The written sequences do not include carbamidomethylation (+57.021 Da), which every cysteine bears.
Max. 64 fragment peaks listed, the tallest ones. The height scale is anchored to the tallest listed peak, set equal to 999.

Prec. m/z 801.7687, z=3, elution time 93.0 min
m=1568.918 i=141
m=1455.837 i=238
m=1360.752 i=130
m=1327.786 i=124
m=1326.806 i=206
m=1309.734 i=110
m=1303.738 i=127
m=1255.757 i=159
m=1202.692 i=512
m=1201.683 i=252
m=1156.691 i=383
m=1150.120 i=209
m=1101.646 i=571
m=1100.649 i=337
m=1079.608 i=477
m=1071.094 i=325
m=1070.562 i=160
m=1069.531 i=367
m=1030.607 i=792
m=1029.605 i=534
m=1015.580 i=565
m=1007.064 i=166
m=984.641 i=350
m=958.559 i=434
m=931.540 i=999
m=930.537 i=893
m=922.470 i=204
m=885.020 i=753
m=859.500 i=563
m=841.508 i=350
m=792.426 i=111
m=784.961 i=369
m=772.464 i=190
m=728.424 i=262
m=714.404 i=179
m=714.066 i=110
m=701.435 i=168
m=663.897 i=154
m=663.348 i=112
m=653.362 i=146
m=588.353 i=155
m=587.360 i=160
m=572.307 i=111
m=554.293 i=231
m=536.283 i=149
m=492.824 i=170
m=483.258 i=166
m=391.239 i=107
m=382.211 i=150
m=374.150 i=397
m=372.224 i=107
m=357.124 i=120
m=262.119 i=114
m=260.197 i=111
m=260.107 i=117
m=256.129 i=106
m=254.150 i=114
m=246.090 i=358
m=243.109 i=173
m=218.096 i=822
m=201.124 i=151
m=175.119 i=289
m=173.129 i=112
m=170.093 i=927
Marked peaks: 173.129 -> internal SL-CO, 201.124 -> internal SL, 218.096 -> a2, 243.109 -> internal QN, 246.090 -> b2, 260.107 -> internal MQ, 260.197 -> y2, 262.119 -> internal NF, 357.124 -> b3-NH3, 374.150 -> b3, 391.239 -> y3, 492.824 -> y8++, 587.360 -> y5, 663.897 -> y12++, 728.424 -> y13++, 784.961 -> y14++, 841.508 -> y15++, 885.020 -> y16++, 958.559 -> y17++, 984.641 -> y8, 1007.064 -> y18-NH3++, 1015.580 -> y18++, 1071.094 -> y19-NH3++, 1079.608 -> y19++, 1156.691 -> y10, 1255.757 -> y11, 1326.806 -> y12, 1455.837 -> y13, 1568.918 -> y14
Candidate: NMQNFSLLEAVGDLRKPVMLK, probability 99%
Modifications: none; Molecular formula: C106H179N29O30S2; Theoretical neutral mass: 2402.2814 Da; Error: +1.2 ppm; Matched intensity: 44%; Taxon: Myxococcus xanthus; Observed mass: 2402.284 Da
Another precursor seems to contribute: AGLGTTAVASAINSLVR (2+), giving 175.119 -> y1, 572.307 -> b7, 701.435 -> y6, 772.464 -> y7, 859.500 -> y8, 930.537 -> y9, 1029.605 -> y10, 1100.649 -> y11

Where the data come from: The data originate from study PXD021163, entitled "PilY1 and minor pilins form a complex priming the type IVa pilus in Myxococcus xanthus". Material from Myxococcus xanthus DK 1622 was analysed. Experimental condition: strain: DK1622 derivative. The digesting enzyme was trypsin. Instrument | Q Exactive.